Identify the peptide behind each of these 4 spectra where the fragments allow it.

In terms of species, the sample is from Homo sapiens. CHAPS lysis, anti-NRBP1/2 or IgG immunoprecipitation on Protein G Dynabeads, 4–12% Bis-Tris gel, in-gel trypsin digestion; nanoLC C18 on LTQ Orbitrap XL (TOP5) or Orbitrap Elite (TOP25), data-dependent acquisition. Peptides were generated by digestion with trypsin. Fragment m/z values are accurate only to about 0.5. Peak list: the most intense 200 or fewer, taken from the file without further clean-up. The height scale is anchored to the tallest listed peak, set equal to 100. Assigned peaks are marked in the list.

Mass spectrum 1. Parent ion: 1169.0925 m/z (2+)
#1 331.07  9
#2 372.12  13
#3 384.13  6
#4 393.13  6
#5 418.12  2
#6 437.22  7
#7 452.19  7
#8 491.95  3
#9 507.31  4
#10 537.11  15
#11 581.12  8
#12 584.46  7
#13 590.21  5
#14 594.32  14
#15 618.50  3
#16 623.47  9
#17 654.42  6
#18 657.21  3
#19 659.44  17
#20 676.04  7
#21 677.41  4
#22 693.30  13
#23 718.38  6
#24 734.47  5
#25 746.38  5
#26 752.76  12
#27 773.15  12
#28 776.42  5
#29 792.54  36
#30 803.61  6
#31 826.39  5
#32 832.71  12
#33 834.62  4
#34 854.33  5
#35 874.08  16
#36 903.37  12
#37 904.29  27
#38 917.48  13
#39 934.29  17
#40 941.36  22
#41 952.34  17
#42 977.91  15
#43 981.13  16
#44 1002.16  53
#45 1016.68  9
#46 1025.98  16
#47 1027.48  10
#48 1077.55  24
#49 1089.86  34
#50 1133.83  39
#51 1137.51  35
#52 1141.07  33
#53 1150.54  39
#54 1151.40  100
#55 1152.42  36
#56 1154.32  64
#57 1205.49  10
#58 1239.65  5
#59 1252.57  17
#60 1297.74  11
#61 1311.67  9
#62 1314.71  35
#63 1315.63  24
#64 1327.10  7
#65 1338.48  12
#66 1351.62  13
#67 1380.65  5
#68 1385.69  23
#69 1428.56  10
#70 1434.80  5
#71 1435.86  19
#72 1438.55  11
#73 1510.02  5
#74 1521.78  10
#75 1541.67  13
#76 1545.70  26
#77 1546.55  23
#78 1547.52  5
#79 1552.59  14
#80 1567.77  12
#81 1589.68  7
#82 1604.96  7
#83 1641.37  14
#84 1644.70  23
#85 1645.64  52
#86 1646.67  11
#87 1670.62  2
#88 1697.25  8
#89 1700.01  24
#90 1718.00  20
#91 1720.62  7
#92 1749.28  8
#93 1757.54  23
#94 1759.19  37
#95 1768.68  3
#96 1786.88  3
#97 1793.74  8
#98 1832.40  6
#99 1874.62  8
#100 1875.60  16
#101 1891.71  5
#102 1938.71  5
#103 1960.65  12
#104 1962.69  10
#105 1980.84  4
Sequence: unknown

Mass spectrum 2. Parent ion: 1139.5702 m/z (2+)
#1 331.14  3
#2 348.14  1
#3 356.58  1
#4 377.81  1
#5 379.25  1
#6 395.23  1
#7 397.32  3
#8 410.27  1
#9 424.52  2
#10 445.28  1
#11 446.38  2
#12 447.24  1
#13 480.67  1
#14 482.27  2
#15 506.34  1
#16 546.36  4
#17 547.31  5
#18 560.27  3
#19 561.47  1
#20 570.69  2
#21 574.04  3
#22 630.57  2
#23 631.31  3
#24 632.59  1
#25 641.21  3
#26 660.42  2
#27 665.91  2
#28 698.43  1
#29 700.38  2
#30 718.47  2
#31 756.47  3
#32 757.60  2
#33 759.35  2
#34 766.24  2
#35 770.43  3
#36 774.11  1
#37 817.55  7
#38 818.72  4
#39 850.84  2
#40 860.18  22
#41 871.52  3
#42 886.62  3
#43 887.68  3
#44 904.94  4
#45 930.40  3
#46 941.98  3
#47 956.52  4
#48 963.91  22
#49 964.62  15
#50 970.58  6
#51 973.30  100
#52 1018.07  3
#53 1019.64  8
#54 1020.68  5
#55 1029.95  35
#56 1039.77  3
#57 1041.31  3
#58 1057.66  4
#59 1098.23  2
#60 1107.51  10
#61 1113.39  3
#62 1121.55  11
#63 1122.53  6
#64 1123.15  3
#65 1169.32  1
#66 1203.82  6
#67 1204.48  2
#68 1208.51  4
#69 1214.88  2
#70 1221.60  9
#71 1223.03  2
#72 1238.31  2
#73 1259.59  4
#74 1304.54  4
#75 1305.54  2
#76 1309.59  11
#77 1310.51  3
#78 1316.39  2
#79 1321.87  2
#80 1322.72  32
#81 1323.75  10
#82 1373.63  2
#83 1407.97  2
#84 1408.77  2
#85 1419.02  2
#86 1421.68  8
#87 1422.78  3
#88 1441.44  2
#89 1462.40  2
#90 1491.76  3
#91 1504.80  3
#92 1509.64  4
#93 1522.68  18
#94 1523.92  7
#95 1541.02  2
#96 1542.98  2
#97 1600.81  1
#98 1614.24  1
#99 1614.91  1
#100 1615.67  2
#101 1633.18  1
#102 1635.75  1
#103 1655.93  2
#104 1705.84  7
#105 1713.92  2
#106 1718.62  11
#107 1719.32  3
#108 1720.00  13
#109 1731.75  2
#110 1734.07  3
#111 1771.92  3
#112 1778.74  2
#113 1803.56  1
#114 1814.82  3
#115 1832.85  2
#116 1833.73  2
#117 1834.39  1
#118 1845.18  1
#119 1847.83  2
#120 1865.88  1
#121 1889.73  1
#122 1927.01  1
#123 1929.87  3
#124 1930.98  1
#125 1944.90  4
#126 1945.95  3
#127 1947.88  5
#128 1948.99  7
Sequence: no confident match

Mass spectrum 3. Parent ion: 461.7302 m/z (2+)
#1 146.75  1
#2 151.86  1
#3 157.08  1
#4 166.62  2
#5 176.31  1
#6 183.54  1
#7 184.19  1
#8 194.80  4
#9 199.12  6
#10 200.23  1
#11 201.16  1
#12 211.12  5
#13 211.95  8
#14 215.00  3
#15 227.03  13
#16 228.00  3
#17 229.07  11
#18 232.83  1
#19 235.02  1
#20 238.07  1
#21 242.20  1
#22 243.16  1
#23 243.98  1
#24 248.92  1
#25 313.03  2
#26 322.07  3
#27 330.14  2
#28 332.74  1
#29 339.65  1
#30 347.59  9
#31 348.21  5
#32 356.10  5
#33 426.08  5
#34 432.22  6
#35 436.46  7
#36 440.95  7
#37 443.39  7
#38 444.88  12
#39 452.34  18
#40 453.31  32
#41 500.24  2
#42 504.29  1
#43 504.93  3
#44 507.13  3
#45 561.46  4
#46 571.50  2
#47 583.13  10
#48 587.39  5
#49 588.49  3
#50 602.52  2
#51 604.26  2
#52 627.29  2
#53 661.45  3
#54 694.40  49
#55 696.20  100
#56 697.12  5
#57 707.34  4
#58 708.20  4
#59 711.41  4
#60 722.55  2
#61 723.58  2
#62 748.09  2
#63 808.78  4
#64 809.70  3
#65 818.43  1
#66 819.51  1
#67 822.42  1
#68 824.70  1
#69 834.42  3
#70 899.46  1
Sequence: no peptide assigned

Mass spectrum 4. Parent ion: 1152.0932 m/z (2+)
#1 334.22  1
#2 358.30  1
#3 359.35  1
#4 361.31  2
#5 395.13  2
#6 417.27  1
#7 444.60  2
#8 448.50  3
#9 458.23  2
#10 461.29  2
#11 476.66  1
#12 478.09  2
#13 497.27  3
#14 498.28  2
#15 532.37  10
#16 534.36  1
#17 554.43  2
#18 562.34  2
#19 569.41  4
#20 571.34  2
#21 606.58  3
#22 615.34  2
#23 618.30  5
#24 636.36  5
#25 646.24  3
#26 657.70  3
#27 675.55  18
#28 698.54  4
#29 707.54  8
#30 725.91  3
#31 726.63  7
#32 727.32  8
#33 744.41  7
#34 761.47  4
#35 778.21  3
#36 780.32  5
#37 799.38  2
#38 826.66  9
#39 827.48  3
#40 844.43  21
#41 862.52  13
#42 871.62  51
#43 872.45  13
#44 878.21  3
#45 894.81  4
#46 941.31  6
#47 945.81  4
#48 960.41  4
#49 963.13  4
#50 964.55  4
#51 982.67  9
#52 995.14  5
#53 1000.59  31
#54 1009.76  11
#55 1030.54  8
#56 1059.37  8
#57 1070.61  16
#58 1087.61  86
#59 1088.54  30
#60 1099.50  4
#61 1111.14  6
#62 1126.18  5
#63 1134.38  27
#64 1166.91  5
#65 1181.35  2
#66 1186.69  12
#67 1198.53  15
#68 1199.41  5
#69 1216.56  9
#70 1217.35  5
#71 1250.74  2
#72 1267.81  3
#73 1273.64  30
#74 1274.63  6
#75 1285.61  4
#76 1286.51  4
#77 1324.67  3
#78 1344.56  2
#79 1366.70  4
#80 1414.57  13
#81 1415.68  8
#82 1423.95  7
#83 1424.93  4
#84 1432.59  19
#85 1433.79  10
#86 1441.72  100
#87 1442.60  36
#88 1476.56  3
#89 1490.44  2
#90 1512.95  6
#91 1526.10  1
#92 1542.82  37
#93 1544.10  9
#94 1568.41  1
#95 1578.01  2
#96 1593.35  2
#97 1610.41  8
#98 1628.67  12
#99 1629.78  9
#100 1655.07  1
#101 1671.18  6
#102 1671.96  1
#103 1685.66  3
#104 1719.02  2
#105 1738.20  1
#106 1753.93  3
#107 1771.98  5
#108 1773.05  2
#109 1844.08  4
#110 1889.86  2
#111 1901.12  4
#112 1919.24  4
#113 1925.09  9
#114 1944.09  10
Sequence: no confident match